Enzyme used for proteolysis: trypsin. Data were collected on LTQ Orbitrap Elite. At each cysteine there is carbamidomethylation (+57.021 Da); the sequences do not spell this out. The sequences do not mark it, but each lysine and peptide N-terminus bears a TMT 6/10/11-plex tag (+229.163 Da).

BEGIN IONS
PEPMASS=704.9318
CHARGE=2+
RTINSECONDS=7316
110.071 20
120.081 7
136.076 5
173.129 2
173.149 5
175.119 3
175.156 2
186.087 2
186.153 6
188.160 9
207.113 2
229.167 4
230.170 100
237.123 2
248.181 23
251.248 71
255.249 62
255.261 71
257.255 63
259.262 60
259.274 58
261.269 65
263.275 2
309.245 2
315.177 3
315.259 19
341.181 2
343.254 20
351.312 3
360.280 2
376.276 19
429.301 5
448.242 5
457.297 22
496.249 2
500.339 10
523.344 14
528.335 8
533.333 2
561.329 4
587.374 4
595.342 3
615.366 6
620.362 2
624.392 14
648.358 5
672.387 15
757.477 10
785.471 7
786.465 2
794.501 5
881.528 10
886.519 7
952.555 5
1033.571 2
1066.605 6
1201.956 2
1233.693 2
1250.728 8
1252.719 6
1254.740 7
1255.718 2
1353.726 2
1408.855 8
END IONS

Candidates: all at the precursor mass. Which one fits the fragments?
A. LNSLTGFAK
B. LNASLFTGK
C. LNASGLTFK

C
A count of matched b and y ions gives 6 for A, 10 for B and 13 for C.

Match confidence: 99%
Peak labels:
- immonium F, 120.081
- whole tag, 230.170
- a1, 315.259
- b1, 343.254
- y1, 376.276
- a2, 429.301
- b2, 457.297
- a3, 500.339
- y2, 523.344
- b3, 528.335
- a4, 587.374
- b4, 615.366
- y3, 624.392
- b5, 672.387
- a6, 757.477
- b6, 785.471
- y5, 794.501
- y6, 881.528
- b7, 886.519
- y8, 1066.605
- p, 1408.855